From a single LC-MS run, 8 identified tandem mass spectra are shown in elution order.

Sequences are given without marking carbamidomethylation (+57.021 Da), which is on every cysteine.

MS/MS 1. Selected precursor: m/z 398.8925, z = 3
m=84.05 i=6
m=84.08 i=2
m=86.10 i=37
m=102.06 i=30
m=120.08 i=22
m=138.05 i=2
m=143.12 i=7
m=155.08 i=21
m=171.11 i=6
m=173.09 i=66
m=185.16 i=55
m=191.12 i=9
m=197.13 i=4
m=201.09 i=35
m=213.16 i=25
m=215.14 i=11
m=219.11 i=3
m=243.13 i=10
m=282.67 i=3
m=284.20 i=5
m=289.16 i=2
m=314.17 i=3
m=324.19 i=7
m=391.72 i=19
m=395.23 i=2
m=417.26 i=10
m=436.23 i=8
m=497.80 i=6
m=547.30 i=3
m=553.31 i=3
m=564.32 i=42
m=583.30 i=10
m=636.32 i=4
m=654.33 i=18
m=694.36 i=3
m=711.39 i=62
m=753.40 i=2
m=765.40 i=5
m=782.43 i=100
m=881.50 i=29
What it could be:
1. AELVAFFNRK 0.99
Formula: C56H87N15O14 | Source protein: Phosphoribosylformylglycinamidine synthase (SMACR_03769, A0A8S8ZIR4) | Location: 1172-1181
Ions assigned:
m=84.05 i=6 "E-H2O immonium"
m=84.08 i=2 "K-NH3 immonium"
m=86.10 i=37 "L/I immonium"
m=102.06 i=30 "E immonium"
m=120.08 i=22 "F immonium"
m=138.05 i=2 "none"
m=143.12 i=7 "internal VA-CO"
m=155.08 i=21 "none"
m=171.11 i=6 "internal VA"
m=173.09 i=66 "a_2"
m=185.16 i=55 "internal LV-CO"
m=191.12 i=9 "internal AF-CO"
m=197.13 i=4 "none"
m=201.09 i=35 "b_2"
m=213.16 i=25 "internal LV"
m=215.14 i=11 "internal EL-CO"
m=219.11 i=3 "internal AF"
m=243.13 i=10 "internal EL"
m=282.67 i=3 "y_4^2"
m=284.20 i=5 "internal LVA"
m=289.16 i=2 "none"
m=314.17 i=3 "b_3"
m=324.19 i=7 "none"
m=391.72 i=19 "y_6^2"
m=395.23 i=2 "b_4-H2O"
m=417.26 i=10 "y_3"
m=436.23 i=8 "none"
m=497.80 i=6 "y_8^2"
m=547.30 i=3 "y_4-NH3"
m=553.31 i=3 "y_9-H2O^2"
m=564.32 i=42 "y_4"
m=583.30 i=10 "none"
m=636.32 i=4 "none"
m=654.33 i=18 "none"
m=694.36 i=3 "y_5-NH3"
m=711.39 i=62 "y_5"
m=753.40 i=2 "none"
m=765.40 i=5 "y_6-NH3"
m=782.43 i=100 "y_6"
m=881.50 i=29 "y_7"

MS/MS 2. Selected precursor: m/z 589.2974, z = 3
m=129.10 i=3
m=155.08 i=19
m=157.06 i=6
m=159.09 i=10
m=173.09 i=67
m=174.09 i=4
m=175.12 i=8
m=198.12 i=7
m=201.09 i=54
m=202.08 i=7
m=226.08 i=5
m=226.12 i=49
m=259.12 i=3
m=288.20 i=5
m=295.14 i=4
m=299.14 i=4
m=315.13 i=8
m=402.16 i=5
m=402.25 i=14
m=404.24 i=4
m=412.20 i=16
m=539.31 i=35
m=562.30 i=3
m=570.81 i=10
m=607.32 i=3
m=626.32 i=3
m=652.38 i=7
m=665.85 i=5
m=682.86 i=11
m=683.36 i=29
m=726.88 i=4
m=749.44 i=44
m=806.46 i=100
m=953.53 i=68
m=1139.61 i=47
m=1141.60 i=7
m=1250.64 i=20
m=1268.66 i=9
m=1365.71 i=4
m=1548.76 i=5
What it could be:
1. AENSPQWFGPIHNLR 0.99
Formula: C80H116N24O22 | Source protein: MAP kinase kinase kinase (SMACR_02801, A0A8S9A2N4) | Location: 759-773
Ions assigned:
m=129.10 i=3 "none"
m=155.08 i=19 "internal GP"
m=157.06 i=6 "none"
m=159.09 i=10 "W immonium"
m=173.09 i=67 "a_2"
m=174.09 i=4 "internal NS-CO"
m=175.12 i=8 "y_1"
m=198.12 i=7 "internal PQ-CO"
m=201.09 i=54 "b_2"
m=202.08 i=7 "internal NS"
m=226.08 i=5 "none"
m=226.12 i=49 "internal PQ"
m=259.12 i=3 "none"
m=288.20 i=5 "y_2"
m=295.14 i=4 "none"
m=299.14 i=4 "internal NSP"
m=315.13 i=8 "b_3"
m=402.16 i=5 "b_4"
m=402.25 i=14 "y_3"
m=404.24 i=4 "none"
m=412.20 i=16 "internal PQW"
m=539.31 i=35 "y_4"
m=562.30 i=3 "none"
m=570.81 i=10 "none"
m=607.32 i=3 "none"
m=626.32 i=3 "none"
m=652.38 i=7 "y_5"
m=665.85 i=5 "none"
m=682.86 i=11 "y_11^2"
m=683.36 i=29 "none"
m=726.88 i=4 "none"
m=749.44 i=44 "y_6"
m=806.46 i=100 "y_7"
m=953.53 i=68 "y_8"
m=1139.61 i=47 "y_9"
m=1141.60 i=7 "none"
m=1250.64 i=20 "y_10-NH3"
m=1268.66 i=9 "none"
m=1365.71 i=4 "none"
m=1548.76 i=5 "y_13-NH3"

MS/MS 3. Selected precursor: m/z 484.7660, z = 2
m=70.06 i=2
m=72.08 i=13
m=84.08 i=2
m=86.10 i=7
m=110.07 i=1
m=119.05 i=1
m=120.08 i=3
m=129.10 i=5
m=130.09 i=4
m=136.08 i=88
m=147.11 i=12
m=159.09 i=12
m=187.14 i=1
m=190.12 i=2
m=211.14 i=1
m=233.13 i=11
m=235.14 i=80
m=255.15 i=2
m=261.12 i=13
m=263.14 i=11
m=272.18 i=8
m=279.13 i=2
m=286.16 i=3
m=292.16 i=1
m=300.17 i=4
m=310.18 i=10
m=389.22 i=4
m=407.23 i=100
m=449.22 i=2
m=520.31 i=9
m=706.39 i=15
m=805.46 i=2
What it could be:
1. YVWIPYK 0.99
Formula: C51H69N9O10 | Source protein: AMP-dependent synthetase/ligase domain-containing protein (SMACR_02381, A0A8S8ZQL4) | Location: 94-100
Ions assigned:
m=70.06 i=2 "P immonium"
m=72.08 i=13 "V immonium"
m=84.08 i=2 "K-NH3 immonium"
m=86.10 i=7 "L/I immonium"
m=110.07 i=1 "none"
m=119.05 i=1 "none"
m=120.08 i=3 "none"
m=129.10 i=5 "y_1-H2O"
m=130.09 i=4 "y_1-NH3"
m=136.08 i=88 "Y immonium"
m=147.11 i=12 "y_1"
m=159.09 i=12 "W immonium"
m=187.14 i=1 "none"
m=190.12 i=2 "none"
m=211.14 i=1 "internal IP"
m=233.13 i=11 "internal PY-CO"
m=235.14 i=80 "a_2"
m=255.15 i=2 "none"
m=261.12 i=13 "internal PY"
m=263.14 i=11 "b_2"
m=272.18 i=8 "internal WI-CO"
m=279.13 i=2 "none"
m=286.16 i=3 "internal VW"
m=292.16 i=1 "y_2-H2O"
m=300.17 i=4 "internal WI"
m=310.18 i=10 "y_2"
m=389.22 i=4 "y_3-H2O"
m=407.23 i=100 "y_3"
m=449.22 i=2 "b_3"
m=520.31 i=9 "y_4"
m=706.39 i=15 "y_5"
m=805.46 i=2 "y_6"

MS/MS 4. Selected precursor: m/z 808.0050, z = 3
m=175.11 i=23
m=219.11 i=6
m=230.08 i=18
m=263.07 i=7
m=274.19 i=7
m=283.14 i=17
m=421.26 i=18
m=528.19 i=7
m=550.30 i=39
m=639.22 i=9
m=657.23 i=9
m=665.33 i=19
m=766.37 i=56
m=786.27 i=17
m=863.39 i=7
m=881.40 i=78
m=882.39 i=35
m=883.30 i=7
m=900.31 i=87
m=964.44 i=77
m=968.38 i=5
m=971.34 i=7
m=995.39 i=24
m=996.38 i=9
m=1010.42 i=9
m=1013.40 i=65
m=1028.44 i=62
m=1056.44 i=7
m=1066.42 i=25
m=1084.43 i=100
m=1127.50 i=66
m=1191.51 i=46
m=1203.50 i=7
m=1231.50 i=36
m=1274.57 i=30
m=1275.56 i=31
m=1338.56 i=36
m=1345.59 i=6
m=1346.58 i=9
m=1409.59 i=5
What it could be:
1. ETHCEENLAFYM(ox)DTDEFVR 0.99
Formula: C103H148N26O38S2
Ions assigned:
m=175.11 i=23 "none"
m=219.11 i=6 "internal AF"
m=230.08 i=18 "none"
m=263.07 i=7 "internal M(ox)D"
m=274.19 i=7 "y_2"
m=283.14 i=17 "none"
m=421.26 i=18 "y_3"
m=528.19 i=7 "b_4"
m=550.30 i=39 "y_4"
m=639.22 i=9 "b_5-H2O"
m=657.23 i=9 "b_5"
m=665.33 i=19 "y_5"
m=766.37 i=56 "y_6"
m=786.27 i=17 "b_6"
m=863.39 i=7 "y_7-H2O"
m=881.40 i=78 "y_7"
m=882.39 i=35 "none"
m=883.30 i=7 "b_7-NH3"
m=900.31 i=87 "b_7"
m=964.44 i=77 "y_8-CH4SO"
m=968.38 i=5 "none"
m=971.34 i=7 "none"
m=995.39 i=24 "b_8-H2O"
m=996.38 i=9 "b_8-NH3"
m=1010.42 i=9 "y_8-H2O"
m=1013.40 i=65 "b_8"
m=1028.44 i=62 "y_8"
m=1056.44 i=7 "a_9"
m=1066.42 i=25 "b_9-H2O"
m=1084.43 i=100 "b_9"
m=1127.50 i=66 "y_9-CH4SO"
m=1191.51 i=46 "none"
m=1203.50 i=7 "a_10"
m=1231.50 i=36 "b_10"
m=1274.57 i=30 "y_10-CH4SO"
m=1275.56 i=31 "none"
m=1338.56 i=36 "y_10"
m=1345.59 i=6 "none"
m=1346.58 i=9 "none"
m=1409.59 i=5 "y_11"

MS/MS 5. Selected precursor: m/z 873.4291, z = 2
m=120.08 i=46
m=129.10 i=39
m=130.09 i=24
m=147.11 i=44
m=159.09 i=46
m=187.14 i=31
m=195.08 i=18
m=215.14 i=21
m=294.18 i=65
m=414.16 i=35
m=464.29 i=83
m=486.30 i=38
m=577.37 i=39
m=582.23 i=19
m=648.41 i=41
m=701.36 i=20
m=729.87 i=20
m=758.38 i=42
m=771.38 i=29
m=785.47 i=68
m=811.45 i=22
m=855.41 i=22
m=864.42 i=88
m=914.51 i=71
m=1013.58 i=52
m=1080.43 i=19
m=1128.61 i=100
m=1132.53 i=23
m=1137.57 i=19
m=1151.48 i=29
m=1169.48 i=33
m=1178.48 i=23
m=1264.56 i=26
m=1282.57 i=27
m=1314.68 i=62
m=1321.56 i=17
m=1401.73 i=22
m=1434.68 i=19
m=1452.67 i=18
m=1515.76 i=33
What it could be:
1. ETGGSWDVEHAIGLFK 0.99
Formula: C79H116N20O25 | Source protein: aspartyl aminopeptidase (SMACR_08078, A0A8S8ZSI8) | Location: 507-522
Ions assigned:
m=120.08 i=46 "none"
m=129.10 i=39 "y_1-H2O"
m=130.09 i=24 "y_1-NH3"
m=147.11 i=44 "y_1"
m=159.09 i=46 "W immonium"
m=187.14 i=31 "none"
m=195.08 i=18 "none"
m=215.14 i=21 "none"
m=294.18 i=65 "y_2"
m=414.16 i=35 "b_5-H2O"
m=464.29 i=83 "y_4"
m=486.30 i=38 "none"
m=577.37 i=39 "y_5"
m=582.23 i=19 "none"
m=648.41 i=41 "y_6"
m=701.36 i=20 "y_12^2"
m=729.87 i=20 "y_13^2"
m=758.38 i=42 "y_14^2"
m=771.38 i=29 "none"
m=785.47 i=68 "y_7"
m=811.45 i=22 "none"
m=855.41 i=22 "none"
m=864.42 i=88 "precursor-H2O^2"
m=914.51 i=71 "y_8"
m=1013.58 i=52 "y_9"
m=1080.43 i=19 "b_10-H2O"
m=1128.61 i=100 "y_10"
m=1132.53 i=23 "none"
m=1137.57 i=19 "none"
m=1151.48 i=29 "b_11-H2O"
m=1169.48 i=33 "b_11"
m=1178.48 i=23 "none"
m=1264.56 i=26 "b_12-H2O"
m=1282.57 i=27 "b_12"
m=1314.68 i=62 "y_11"
m=1321.56 i=17 "none"
m=1401.73 i=22 "y_12"
m=1434.68 i=19 "b_14-H2O"
m=1452.67 i=18 "b_14"
m=1515.76 i=33 "y_14"

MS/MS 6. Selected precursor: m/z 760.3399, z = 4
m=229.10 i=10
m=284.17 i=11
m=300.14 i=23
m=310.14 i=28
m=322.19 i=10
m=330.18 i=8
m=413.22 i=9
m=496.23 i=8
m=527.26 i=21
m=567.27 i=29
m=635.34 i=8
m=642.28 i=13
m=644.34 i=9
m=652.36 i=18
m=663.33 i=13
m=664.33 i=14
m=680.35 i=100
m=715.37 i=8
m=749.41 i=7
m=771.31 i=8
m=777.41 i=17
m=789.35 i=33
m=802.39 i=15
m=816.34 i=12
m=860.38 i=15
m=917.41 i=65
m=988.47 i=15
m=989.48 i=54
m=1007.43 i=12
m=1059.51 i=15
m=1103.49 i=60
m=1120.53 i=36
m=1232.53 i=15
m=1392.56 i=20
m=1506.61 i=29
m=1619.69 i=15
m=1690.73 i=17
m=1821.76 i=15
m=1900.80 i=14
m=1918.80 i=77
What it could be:
1. LAHMNLPPDMPMAINCEWGAFDNEHK 0.99
Formula: C132H196N36O39S4 | Source protein: Phosphotransferase (SMACR_05818, A0A8S8ZJH6) | Location: 281-306
Ions assigned:
m=229.10 i=10 "internal MP"
m=284.17 i=11 "y_2"
m=300.14 i=23 "internal PMA"
m=310.14 i=28 "internal PPD"
m=322.19 i=10 "b_3"
m=330.18 i=8 "none"
m=413.22 i=9 "internal PMAI"
m=496.23 i=8 "internal HMNL"
m=527.26 i=21 "y_4"
m=567.27 i=29 "b_5"
m=635.34 i=8 "none"
m=642.28 i=13 "y_5"
m=644.34 i=9 "none"
m=652.36 i=18 "a_6"
m=663.33 i=13 "b_6-NH3"
m=664.33 i=14 "none"
m=680.35 i=100 "b_6"
m=715.37 i=8 "none"
m=749.41 i=7 "a_7"
m=771.31 i=8 "none"
m=777.41 i=17 "b_7"
m=789.35 i=33 "y_6"
m=802.39 i=15 "none"
m=816.34 i=12 "none"
m=860.38 i=15 "y_7"
m=917.41 i=65 "y_8"
m=988.47 i=15 "none"
m=989.48 i=54 "b_9"
m=1007.43 i=12 "none"
m=1059.51 i=15 "none"
m=1103.49 i=60 "y_9"
m=1120.53 i=36 "b_10"
m=1232.53 i=15 "y_10"
m=1392.56 i=20 "y_11"
m=1506.61 i=29 "y_12"
m=1619.69 i=15 "y_13"
m=1690.73 i=17 "y_14"
m=1821.76 i=15 "y_15"
m=1900.80 i=14 "y_16-H2O"
m=1918.80 i=77 "none"

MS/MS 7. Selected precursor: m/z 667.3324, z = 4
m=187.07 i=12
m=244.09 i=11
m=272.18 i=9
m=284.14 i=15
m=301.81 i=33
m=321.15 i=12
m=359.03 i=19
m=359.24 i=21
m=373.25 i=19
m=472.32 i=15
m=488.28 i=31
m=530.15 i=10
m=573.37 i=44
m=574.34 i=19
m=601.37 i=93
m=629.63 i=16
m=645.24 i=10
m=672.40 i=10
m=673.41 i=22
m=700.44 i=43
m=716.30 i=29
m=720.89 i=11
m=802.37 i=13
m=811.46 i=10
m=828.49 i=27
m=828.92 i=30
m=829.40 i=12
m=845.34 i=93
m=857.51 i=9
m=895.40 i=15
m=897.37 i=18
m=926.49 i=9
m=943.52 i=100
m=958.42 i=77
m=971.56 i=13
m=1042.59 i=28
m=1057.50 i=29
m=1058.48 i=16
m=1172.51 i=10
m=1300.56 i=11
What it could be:
1. GAGYTFGQDISEAFNHNNGLTLIAR 0.90
Formula: C117H176N34O38 | Source protein: Serine/threonine-protein phosphatase (SMACR_04756, A0A8S9A0V7) | Location: 233-257
Ions assigned:
m=187.07 i=12 "none"
m=244.09 i=11 "none"
m=272.18 i=9 "none"
m=284.14 i=15 "none"
m=301.81 i=33 "none"
m=321.15 i=12 "none"
m=359.03 i=19 "none"
m=359.24 i=21 "y_3"
m=373.25 i=19 "none"
m=472.32 i=15 "y_4"
m=488.28 i=31 "none"
m=530.15 i=10 "none"
m=573.37 i=44 "y_5"
m=574.34 i=19 "none"
m=601.37 i=93 "none"
m=629.63 i=16 "none"
m=645.24 i=10 "none"
m=672.40 i=10 "none"
m=673.41 i=22 "none"
m=700.44 i=43 "none"
m=716.30 i=29 "none"
m=720.89 i=11 "y_13^2"
m=802.37 i=13 "none"
m=811.46 i=10 "none"
m=828.49 i=27 "none"
m=828.92 i=30 "y_15^2"
m=829.40 i=12 "none"
m=845.34 i=93 "none"
m=857.51 i=9 "y_8"
m=895.40 i=15 "none"
m=897.37 i=18 "b_9"
m=926.49 i=9 "none"
m=943.52 i=100 "none"
m=958.42 i=77 "none"
m=971.56 i=13 "y_9"
m=1042.59 i=28 "none"
m=1057.50 i=29 "none"
m=1058.48 i=16 "none"
m=1172.51 i=10 "none"
m=1300.56 i=11 "none"
Likely interfering peptide: GHYTEGAELVDQVLDVVR (3+), giving y_3 373.25, y_4 488.28, y_5 601.37, y_6 700.44, b_7 716.30, y_7 828.49, b_8 845.34, y_8 943.52, b_9 958.42, y_9 1042.59

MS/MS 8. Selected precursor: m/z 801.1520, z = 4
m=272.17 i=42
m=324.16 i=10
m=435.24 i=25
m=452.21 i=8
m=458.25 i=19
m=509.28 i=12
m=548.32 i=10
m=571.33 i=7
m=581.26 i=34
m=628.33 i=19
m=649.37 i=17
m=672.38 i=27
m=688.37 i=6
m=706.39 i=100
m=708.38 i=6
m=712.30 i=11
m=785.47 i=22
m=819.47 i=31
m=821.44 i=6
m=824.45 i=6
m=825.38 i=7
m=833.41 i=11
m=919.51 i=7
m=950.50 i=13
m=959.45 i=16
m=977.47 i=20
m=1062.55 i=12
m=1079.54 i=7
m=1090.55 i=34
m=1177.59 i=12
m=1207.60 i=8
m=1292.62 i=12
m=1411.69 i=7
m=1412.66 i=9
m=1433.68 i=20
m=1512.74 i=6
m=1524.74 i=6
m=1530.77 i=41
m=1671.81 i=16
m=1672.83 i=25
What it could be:
1. TSYRLPDGSIYTGLFPPEGAEMLGTLYPR 0.99
Formula: C146H221N35O44S | Source protein: Glucose-methanol-choline oxidoreductase N-terminal domain-containing protein (SMACR_05626, A0A8S8ZNN4) | Location: 101-129
Ions assigned:
m=272.17 i=42 "y_2"
m=324.16 i=10 "a_3"
m=435.24 i=25 "y_3"
m=452.21 i=8 "internal PPEGA"
m=458.25 i=19 "none"
m=509.28 i=12 "none"
m=548.32 i=10 "y_4"
m=571.33 i=7 "none"
m=581.26 i=34 "internal PPEGAE"
m=628.33 i=19 "none"
m=649.37 i=17 "y_5"
m=672.38 i=27 "none"
m=688.37 i=6 "y_6-H2O"
m=706.39 i=100 "y_6"
m=708.38 i=6 "none"
m=712.30 i=11 "none"
m=785.47 i=22 "none"
m=819.47 i=31 "y_7"
m=821.44 i=6 "none"
m=824.45 i=6 "none"
m=825.38 i=7 "none"
m=833.41 i=11 "b_7"
m=919.51 i=7 "none"
m=950.50 i=13 "y_8"
m=959.45 i=16 "b_9-H2O"
m=977.47 i=20 "b_9"
m=1062.55 i=12 "y_9-NH3"
m=1079.54 i=7 "y_9"
m=1090.55 i=34 "b_10"
m=1177.59 i=12 "none"
m=1207.60 i=8 "y_11"
m=1292.62 i=12 "none"
m=1411.69 i=7 "b_13"
m=1412.66 i=9 "none"
m=1433.68 i=20 "y_13"
m=1512.74 i=6 "y_14-H2O"
m=1524.74 i=6 "b_14"
m=1530.77 i=41 "y_14"
m=1671.81 i=16 "b_15"
m=1672.83 i=25 "b_15 isotope"
Likely interfering peptide: DGKDVLPVTWDDNYLTLWPR (3+), giving y_3 458.25, y_4 571.33, b_6 628.33, y_5 672.38, y_6 785.47, b_8 824.45, y_9 1177.59, y_10 1292.62

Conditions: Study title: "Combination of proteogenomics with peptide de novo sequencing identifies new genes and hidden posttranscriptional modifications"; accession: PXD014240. The specimen is from Sordaria macrospora. The sample: strain: R19027 (wild type); genotype: wild type; genome: PRJNA391581; material: mycelium; time: 7 days; medium: BMM liquid medium; method: trypsin digestion, pH 8. The protease used was trypsin.